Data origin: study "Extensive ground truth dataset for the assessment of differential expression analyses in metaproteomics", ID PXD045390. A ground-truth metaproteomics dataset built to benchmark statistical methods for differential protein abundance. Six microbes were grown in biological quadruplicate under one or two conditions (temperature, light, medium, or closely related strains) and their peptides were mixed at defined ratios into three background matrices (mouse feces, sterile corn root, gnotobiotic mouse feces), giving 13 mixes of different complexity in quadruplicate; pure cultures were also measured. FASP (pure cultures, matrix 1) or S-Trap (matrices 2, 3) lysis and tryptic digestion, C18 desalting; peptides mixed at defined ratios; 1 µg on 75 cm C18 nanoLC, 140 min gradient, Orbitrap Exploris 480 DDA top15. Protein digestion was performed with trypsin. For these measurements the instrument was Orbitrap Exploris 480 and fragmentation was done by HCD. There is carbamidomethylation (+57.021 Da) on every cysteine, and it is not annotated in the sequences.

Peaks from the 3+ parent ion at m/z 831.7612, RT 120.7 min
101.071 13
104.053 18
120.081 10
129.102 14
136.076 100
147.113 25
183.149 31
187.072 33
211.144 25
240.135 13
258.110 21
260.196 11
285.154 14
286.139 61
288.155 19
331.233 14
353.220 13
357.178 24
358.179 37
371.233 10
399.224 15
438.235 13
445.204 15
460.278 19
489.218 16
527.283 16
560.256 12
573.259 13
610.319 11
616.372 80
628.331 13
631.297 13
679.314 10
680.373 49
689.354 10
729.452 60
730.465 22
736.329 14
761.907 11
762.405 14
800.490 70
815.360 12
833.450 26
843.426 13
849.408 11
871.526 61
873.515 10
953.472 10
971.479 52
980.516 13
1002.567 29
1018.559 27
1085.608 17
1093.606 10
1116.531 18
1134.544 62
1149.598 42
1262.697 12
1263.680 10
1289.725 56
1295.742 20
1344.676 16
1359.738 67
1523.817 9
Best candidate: EGVIGATSQQYPLMM[+15.9949]AALGVEAIK (65%); else EGVIGATSQQYPLM[+15.9949]MAALGVEAIK (30%)
Observed mass: 2492.262 Da
Explained peaks for the first candidate:
immonium Q: 101.071
immonium M: 104.053
y1-H2O: 129.102
immonium Y: 136.076
y1: 147.113
PL-CO internal: 183.149
b2: 187.072
PL internal: 211.144
y2: 260.196
b3: 286.139
y3: 331.233
GVEA internal: 357.178
b4: 399.224
b5-H2O: 438.235
TSQQ internal: 445.204
y4: 460.278
PLMM[+15.9949] internal: 489.218
b6: 527.283
PLMM[+15.9949]A internal: 560.256
b7-H2O: 610.319
y6: 616.372
b7: 628.331
PLMM[+15.9949]AA internal: 631.297
y13²⁺: 680.373
y7: 729.452
y14²⁺: 761.907
y14²⁺ iso1: 762.405
y8: 800.490
b9: 843.426
y9: 871.526
b10-H2O: 953.472
b10: 971.479
y10: 1018.559
y11-CH4SO: 1085.608
b11-H2O: 1116.531
b11: 1134.544
y11: 1149.598
y12: 1262.697
y13-CH4SO: 1295.742
b13: 1344.676
y13: 1359.738
Probable second peptide in the scan: TSSVPVIFITAFPER, charge 2, m/z 832.46; its peaks: y7 833.450, y8 980.516, y9 1093.606, y11 1289.725